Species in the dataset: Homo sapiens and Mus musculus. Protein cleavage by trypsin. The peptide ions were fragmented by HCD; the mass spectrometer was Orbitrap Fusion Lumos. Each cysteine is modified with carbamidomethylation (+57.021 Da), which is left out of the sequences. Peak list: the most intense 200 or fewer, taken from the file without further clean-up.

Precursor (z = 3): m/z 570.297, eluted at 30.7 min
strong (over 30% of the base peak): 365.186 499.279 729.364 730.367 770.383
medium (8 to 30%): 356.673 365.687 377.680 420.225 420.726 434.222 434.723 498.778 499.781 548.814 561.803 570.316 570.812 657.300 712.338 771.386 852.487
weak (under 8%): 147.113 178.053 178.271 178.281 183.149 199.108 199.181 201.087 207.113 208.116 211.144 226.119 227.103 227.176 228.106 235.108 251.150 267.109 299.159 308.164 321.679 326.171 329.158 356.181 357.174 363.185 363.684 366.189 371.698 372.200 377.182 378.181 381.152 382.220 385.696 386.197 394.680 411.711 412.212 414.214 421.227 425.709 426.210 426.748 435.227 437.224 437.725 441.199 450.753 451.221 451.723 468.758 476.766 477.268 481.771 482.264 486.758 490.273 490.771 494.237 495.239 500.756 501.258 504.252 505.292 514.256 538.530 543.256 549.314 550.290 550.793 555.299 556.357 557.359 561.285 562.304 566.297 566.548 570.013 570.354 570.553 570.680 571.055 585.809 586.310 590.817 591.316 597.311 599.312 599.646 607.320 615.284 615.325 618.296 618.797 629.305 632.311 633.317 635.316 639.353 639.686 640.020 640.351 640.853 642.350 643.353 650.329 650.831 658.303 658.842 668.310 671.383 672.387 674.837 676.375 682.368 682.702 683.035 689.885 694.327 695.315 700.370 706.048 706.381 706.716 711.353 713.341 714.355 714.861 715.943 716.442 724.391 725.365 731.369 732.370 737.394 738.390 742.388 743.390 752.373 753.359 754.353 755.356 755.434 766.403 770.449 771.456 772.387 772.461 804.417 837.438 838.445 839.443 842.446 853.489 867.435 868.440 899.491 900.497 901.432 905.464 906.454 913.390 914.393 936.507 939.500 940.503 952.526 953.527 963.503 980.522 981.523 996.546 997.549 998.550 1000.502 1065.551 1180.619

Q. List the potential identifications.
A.
* YLHENLPIPQRNTN [99%]

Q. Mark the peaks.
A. 504.252 y4, 632.311 y5, 729.364 y6, 365.186 y6²⁺, 842.446 y7, 939.500 y8, 414.214 b3, 543.256 b4, 657.300 b5, 329.158 b5²⁺, 770.383 b6, 385.696 b6²⁺, 867.435 b7, 434.222 b7²⁺, 980.522 b8, 615.284 y5-NH3, 711.353 y6-H2O, 712.338 y6-NH3, 356.181 y6-H2O²⁺, 356.673 y6-NH3²⁺, 752.373 b6-H2O, 753.359 b6-NH3, 377.182 b6-NH3²⁺, 425.709 b7-NH3²⁺, 963.503 b8-NH3, 629.305 a5, 742.388 a6, 839.443 a7, 952.526 a8, 183.149 int. LP-CO, 211.144 int. LP, 226.119 int. PQ, 251.150 int. LH, 267.109 int. HE, 357.174 int. ENL, 372.200 int. RNT, 381.152 int. HEN, 382.220 int. PQR, 494.237 int. LHEN, 597.311 int. PQRNT, 365.687 y6²⁺ M+1, 366.189 y6²⁺ M+2, 386.197 b6²⁺ M+1, 426.210 b7-NH3²⁺ M+1, 434.723 b7²⁺ M+1, 435.227 b7²⁺ M+2, 495.239 int. LHEN M+1, 633.317 y5 M+1, 658.303 b5 M+1, 713.341 y6-NH3 M+1, 730.367 y6 M+1, 731.369 y6 M+2, 732.370 y6 M+3, 743.390 a6 M+1, 771.386 b6 M+1, 772.387 b6 M+2, 868.440 b7 M+1, 940.503 y8 M+1, 953.527 a8 M+1, 981.523 b8 M+1

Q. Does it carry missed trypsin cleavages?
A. Cleavage was missed after R11, for a total of 1.